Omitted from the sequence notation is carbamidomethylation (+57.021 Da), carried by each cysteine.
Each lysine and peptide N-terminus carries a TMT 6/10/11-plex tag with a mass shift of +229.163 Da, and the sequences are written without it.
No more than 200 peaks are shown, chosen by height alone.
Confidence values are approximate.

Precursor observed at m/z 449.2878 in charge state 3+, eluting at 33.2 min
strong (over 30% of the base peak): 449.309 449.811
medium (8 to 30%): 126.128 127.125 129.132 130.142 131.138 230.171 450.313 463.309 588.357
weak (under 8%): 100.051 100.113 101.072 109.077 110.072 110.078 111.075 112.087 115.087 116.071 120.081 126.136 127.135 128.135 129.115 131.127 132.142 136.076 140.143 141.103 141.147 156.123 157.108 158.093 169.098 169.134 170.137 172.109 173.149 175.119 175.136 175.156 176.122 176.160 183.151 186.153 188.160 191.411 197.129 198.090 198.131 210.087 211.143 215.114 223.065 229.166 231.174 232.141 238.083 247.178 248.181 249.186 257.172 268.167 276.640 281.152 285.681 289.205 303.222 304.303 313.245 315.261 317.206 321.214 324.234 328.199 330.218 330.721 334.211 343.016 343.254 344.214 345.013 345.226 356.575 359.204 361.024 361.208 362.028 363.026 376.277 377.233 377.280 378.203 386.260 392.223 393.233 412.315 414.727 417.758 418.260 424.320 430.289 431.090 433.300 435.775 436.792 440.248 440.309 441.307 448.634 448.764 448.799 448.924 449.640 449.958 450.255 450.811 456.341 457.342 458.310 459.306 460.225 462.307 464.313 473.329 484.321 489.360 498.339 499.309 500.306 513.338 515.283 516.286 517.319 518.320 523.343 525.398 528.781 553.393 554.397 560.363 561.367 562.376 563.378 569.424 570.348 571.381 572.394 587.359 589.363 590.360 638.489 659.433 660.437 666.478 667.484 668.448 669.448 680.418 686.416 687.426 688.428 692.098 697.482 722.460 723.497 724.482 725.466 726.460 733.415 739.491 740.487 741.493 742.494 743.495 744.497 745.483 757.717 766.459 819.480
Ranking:
  SISAVPVSK (prob. 99%)
Monoisotopic mass: 1344.8382 Da | Mass error: +2.5 ppm | Explained intensity: 32% | Cleavages seen: 8 of 8 | Taxon: Rattus norvegicus | Order not shown by the fragments: none
Peak identities:
| m/z | ion |
|---|---|
| 376.277 | y1 |
| 463.309 | y2 |
| 562.376 | y3 |
| 659.433 | y4 |
| 330.218 | y4++ |
| 317.206 | b1 |
| 430.289 | b2 |
| 517.319 | b3 |
| 588.357 | b4 |
| 687.426 | b5 |
| 321.214 | y4-H2O++ |
| 740.487 | y5-H2O |
| 499.309 | b3-H2O |
| 570.348 | b4-H2O |
| 766.459 | b6-H2O |
| 289.205 | a1 |
| 560.363 | a4 |
| 268.167 | int AVP |
| 230.171 | cleaved tag |
| 126.128 | reporter |
| 126.136 | reporter |
| 127.125 | reporter |
| 127.135 | reporter |
| 128.135 | reporter |
| 129.132 | reporter |
| 130.142 | reporter |
| 131.138 | reporter |
| 132.142 | reporter isotope |
| 231.174 | cleaved tag isotope |
| 330.721 | y4++ isotope |
| 377.280 | y1 isotope |
| 464.313 | y2 isotope |
| 518.320 | b3 isotope |
| 561.367 | a4 isotope |
| 563.378 | y3 isotope |
| 589.363 | b4 isotope |
| 660.437 | y4 isotope |
| 688.428 | b5 isotope |
| 741.493 | y5-H2O isotope |

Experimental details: Sample from Rattus norvegicus. Experimental condition: material: adenohypophysis; multiplexed conditions: negative control and GnRH (gonadorelin) treated. Digestion of the proteins employed trypsin. Data were collected with HCD fragmentation on Q Exactive HF.